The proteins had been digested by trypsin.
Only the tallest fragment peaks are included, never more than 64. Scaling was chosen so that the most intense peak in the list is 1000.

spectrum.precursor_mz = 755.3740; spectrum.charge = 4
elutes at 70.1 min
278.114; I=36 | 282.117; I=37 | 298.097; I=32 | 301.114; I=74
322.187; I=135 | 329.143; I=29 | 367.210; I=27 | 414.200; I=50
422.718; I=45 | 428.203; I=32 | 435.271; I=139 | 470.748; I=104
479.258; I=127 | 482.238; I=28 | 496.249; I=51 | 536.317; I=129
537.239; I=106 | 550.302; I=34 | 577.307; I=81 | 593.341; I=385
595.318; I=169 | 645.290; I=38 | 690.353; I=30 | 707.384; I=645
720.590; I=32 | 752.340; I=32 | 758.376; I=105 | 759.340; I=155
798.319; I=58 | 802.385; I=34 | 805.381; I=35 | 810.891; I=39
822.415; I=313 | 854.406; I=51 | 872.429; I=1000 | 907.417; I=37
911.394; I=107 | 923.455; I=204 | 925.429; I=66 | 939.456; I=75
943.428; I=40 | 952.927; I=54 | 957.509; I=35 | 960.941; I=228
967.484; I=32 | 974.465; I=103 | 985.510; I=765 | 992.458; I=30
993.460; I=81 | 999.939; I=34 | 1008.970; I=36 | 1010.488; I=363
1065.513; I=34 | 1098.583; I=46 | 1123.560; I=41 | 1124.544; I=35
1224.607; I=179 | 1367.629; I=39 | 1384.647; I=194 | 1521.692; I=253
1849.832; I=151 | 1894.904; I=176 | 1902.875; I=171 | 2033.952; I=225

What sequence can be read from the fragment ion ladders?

From precursor m/z 755.3740 and charge 4+, the neutral mass comes to 3017.467 Da.

Start at 19.018 (water plus a proton) and follow the y series from the C-terminus:
y2 322.187: +303.169 = a gap, perhaps F + R
y3 435.271: +113.084 = L/I
y4 536.317: +101.046 = T
y5 593.341: +57.024 = G
y6 707.384: +114.043 = N
y7 822.415: +115.031 = D
y8 923.455: +101.040 = T
y9 1010.488: +87.033 = S
y10 1123.560: +113.072 = L/I
y11 1224.607: +101.047 = T
y12 1384.647: +160.040 = C(+57.02)
y13 1521.692: +137.045 = H
y 1849.832: +328.140 = a gap of unknown composition
y 2033.952: +184.120 = a gap, perhaps A + L/I
MH+ exceeds the last y ion by 984.52, corresponding to a gap of unknown composition

b ions, from the N-terminus, starting at a proton (1.007):
b 496.249: +495.242 = a gap of unknown composition
b 595.318: +99.069 = V
b 758.376: +163.058 = Y
b 872.429: +114.053 = N
b 985.510: +113.081 = L/I
b 1098.583: +113.073 = L/I

Given the precursor mass, the b ion at 1098.583 and the y ion at 1849.832 break bonds that are 71.07 apart: A

Together the steps give (495.242 Da)VYNLLA(328.140 Da)HC(cam)TLSTDNGTL(303.169 Da), with each open stretch written as its mass. L is written for L/I.

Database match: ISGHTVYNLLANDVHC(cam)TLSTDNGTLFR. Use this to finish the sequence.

495.242 = ISGHT (calculated 495.244)
328.140 = NDV (calculated 328.138)
303.169 = FR (calculated 303.170)
Total: 3017.467 Da calculated, 3017.467 Da from the precursor.

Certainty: 0.99
Fragment matches: 278.114 (internal YN) | 282.117 (internal SGH) | 298.097 (internal HC(cam)) | 301.114 (internal AND) | 322.187 (y2) | 329.143 (internal NDV) | 428.203 (b8-17(2+)) | 435.271 (y3) | 496.249 (b5) | 536.317 (y4) | 577.307 (b6-18) | 593.341 (y5) | 595.318 (b6) | 690.353 (y6-17) | 707.384 (y6) | 752.340 (y13-18(2+)) | 758.376 (b7) | 802.385 (y14-17(2+)) | 805.381 (y7-17) | 810.891 (y14(2+)) | 822.415 (y7) | 854.406 (b8-18) | 872.429 (b8) | 923.455 (y8) | 925.429 (y16(2+)) | 939.456 (b17-18(2+)) | 957.509 (a9) | 960.941 (y17(2+)) | 967.484 (b9-18) | 985.510 (b9) | 993.460 (y9-17) | 1008.970 (y18-17(2+)) | 1010.488 (y9) | 1065.513 (y19-17(2+)) | 1098.583 (b10) | 1123.560 (y10) | 1224.607 (y11) | 1367.629 (y12-17) | 1384.647 (y12) | 1521.692 (y13) | 1849.832 (y16) | 1902.875 (y17-18) | 2033.952 (y18)